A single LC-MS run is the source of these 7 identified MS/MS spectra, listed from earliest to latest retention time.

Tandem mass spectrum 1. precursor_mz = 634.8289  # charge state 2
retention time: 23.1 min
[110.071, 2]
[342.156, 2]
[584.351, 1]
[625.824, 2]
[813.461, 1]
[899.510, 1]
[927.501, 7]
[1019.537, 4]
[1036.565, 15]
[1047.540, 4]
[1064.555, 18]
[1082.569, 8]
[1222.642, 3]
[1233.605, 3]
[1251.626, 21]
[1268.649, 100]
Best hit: KARVETQNHW, fairly confident
Backbone bonds with an ion: 4 of 9
Organism: Homo sapiens
Fragment matches: 342.156 (y2 +HW) | 584.351 (b5) | 813.461 (b7 +TQ) | 927.501 (b8 +N) | 1064.555 (b9 +H) | 1047.540 (b9-NH3) | 899.510 (a8) | 1036.565 (a9) | 625.824 (prec-H2O++) | 1268.649 (prec) | 110.071 (Imm-H)

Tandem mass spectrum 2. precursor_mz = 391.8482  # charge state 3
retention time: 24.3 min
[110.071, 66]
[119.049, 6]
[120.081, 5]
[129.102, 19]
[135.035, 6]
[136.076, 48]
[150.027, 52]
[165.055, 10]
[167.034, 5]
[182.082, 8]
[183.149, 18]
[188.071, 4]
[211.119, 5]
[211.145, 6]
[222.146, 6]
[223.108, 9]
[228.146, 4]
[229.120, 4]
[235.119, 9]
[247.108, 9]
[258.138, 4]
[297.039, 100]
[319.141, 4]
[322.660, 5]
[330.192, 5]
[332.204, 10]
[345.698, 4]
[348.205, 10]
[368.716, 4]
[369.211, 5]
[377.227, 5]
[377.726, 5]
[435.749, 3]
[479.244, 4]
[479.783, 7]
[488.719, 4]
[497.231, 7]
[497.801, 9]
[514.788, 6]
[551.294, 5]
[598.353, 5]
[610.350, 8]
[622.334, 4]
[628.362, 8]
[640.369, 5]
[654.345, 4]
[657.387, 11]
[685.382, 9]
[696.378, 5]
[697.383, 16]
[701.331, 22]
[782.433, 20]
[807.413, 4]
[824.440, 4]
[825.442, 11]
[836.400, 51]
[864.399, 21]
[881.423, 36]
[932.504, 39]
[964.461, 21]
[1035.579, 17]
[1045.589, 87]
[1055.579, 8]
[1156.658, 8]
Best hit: RSRDEGYQY, fairly confident
Backbone bonds with an ion: 5 of 8
Organism: Homo sapiens
Fragment matches: 182.082 (y1 +Y) | 258.138 (b4++) | 322.660 (b5++ +E) | 701.331 (b6 +G) | 864.399 (b7 +Y) | 836.400 (a7) | 136.076 (Imm-Y)

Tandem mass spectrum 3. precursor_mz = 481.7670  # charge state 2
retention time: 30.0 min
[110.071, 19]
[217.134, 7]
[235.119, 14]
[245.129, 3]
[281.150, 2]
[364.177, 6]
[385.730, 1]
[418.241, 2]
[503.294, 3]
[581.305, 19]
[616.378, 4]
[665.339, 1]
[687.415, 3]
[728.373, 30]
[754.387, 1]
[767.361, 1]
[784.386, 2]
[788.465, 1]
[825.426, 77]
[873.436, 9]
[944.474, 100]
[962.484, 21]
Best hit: SSTAITRQV, fairly confident
Backbone bonds with an ion: 4 of 8
Organism: Homo sapiens
Fragment matches: 503.294 (y4) | 616.378 (y5 +I) | 687.415 (y6 +A) | 788.465 (y7 +T) | 385.730 (y7-H2O++)

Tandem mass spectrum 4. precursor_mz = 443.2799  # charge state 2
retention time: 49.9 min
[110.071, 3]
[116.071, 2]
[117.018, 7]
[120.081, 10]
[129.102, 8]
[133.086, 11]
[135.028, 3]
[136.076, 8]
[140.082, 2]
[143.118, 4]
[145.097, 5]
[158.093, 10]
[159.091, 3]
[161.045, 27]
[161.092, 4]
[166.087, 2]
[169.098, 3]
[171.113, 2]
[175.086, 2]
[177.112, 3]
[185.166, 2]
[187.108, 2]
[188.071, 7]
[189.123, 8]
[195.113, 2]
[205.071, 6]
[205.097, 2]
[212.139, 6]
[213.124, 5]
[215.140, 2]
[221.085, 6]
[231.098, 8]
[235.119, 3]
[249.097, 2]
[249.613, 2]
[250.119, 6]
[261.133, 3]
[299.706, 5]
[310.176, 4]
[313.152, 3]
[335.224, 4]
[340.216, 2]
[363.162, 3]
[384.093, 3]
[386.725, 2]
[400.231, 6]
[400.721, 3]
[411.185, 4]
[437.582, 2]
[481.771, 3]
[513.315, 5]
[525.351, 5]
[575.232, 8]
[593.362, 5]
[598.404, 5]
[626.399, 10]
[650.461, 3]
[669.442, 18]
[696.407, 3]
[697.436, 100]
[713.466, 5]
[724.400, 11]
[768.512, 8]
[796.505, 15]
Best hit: TAARIIAVA, confident
Backbone bonds with an ion: 6 of 8
Organism: Homo sapiens
Fragment matches: 189.123 (y2 +VA) | 713.466 (y7) | 400.231 (b4) | 513.315 (b5 +I) | 626.399 (b6 +I) | 697.436 (b7 +A) | 796.505 (b8 +V) | 171.113 (y2-H2O) | 340.216 (b7-H2O++) | 145.097 (a2) | 598.404 (a6) | 669.442 (a7) | 768.512 (a8)

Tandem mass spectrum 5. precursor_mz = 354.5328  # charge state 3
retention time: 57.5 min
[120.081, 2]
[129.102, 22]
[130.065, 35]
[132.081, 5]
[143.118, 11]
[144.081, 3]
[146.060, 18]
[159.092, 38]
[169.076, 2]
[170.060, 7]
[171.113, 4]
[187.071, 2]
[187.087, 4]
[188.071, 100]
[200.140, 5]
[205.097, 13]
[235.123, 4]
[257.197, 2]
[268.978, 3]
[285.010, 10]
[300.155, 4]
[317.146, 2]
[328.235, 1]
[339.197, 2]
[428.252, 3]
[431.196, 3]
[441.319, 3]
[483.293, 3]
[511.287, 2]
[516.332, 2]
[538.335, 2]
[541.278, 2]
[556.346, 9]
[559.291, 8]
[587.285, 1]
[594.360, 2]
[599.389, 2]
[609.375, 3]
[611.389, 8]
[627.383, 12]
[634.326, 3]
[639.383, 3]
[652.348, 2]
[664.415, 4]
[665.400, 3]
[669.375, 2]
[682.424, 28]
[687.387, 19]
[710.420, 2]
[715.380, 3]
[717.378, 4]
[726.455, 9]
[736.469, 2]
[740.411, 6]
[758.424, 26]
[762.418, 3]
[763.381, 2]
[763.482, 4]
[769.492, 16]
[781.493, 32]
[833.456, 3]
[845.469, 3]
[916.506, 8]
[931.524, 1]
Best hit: VAKKLGEMW, fairly confident
Backbone bonds with an ion: 4 of 8
Fragment matches: 205.097 (y1 +W) | 763.381 (y6) | 171.113 (b2 +VA) | 726.455 (b7) | 187.087 (y1-H2O) | 143.118 (a2) | 159.092 (Imm-W)

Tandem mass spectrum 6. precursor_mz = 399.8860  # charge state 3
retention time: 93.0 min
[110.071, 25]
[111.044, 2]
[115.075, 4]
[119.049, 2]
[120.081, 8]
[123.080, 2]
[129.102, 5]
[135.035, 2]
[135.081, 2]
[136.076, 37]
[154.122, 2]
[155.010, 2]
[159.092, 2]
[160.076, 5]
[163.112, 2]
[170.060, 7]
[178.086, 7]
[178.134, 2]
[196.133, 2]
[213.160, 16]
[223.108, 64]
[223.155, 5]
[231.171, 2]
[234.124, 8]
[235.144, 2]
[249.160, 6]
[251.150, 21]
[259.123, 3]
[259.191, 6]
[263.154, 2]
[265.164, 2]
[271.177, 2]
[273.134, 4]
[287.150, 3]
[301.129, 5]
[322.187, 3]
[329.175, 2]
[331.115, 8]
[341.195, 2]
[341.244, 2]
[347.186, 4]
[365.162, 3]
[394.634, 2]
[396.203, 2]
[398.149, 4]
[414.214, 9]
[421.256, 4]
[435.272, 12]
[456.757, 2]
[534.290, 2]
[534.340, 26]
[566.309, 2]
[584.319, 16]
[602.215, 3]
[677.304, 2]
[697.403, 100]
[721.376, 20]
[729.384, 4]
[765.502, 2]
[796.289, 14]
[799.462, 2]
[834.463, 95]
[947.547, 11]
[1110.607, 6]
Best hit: SYIHYVFRL, confident
Backbone bonds with an ion: 6 of 8
Organism: Homo sapiens
Fragment matches: 435.272 (y3 +FRL) | 534.340 (y4 +V) | 697.403 (y5 +Y) | 834.463 (y6 +H) | 947.547 (y7 +I) | 1110.607 (y8 +Y) | 271.177 (y2-NH3) | 223.108 (a2) | 223.155 (int(IH-CO)) | 251.150 (int(IH)) | 273.134 (int(HY-CO)) | 301.129 (int(HY)) | 414.214 (int(YIH)) | 566.309 (int(YVFR)) | 110.071 (Imm-H) | 120.081 (Imm-F) | 136.076 (Imm-Y)

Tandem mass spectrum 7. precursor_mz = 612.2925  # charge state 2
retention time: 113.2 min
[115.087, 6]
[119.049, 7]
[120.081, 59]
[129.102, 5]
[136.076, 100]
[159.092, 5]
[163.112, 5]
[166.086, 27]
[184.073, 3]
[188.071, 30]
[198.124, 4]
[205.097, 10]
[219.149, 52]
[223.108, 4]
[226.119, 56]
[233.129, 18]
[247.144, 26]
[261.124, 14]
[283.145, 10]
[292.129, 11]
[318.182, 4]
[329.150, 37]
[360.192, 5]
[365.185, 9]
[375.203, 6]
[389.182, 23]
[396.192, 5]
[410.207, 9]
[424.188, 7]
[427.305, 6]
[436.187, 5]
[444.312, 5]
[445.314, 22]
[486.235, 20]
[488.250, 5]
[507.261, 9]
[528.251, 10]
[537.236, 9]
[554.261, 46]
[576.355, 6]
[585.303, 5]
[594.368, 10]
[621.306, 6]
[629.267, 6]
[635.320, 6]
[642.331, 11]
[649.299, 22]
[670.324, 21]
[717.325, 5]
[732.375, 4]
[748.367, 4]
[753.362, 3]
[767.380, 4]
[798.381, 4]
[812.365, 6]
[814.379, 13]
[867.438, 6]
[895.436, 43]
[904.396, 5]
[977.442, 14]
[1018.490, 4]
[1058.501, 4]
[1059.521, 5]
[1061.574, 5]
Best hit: VFYPYPQYF, confident
Backbone bonds with an ion: 7 of 8
Organism: Homo sapiens
Fragment matches: 166.086 (y1 +F) | 329.150 (y2 +Y) | 554.261 (y4 +PQ) | 717.325 (y5 +Y) | 814.379 (y6 +P) | 977.442 (y7 +Y) | 247.144 (b2 +VF) | 410.207 (b3 +Y) | 507.261 (b4 +P) | 670.324 (b5 +Y) | 767.380 (b6 +P) | 895.436 (b7 +Q) | 1058.501 (b8 +Y) | 537.236 (y4-NH3) | 219.149 (a2) | 642.331 (a5) | 867.438 (a7) | 198.124 (int(PQ-CO)) | 226.119 (int(PQ)) | 233.129 (int(YP-CO)) | 261.124 (int(YP)) | 292.129 (int(QY)) | 389.182 (int(YPQ)) | 424.188 (int(YPY)) | 486.235 (int(PYPQ)) | 649.299 (int(PYPQY)) | 120.081 (Imm-F) | 136.076 (Imm-Y)

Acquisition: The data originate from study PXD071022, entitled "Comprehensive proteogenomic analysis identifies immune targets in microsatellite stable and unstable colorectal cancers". The sample is from Homo sapiens. The sample: material: primary tumor tissue (colon); clinical group: colorectal adenocarcinoma; extract: HLA class I peptides (W6/32 immunoprecipitation). Keep in mind that nobody digested this sample with a protease before measuring it. Acquired on Orbitrap Ascend.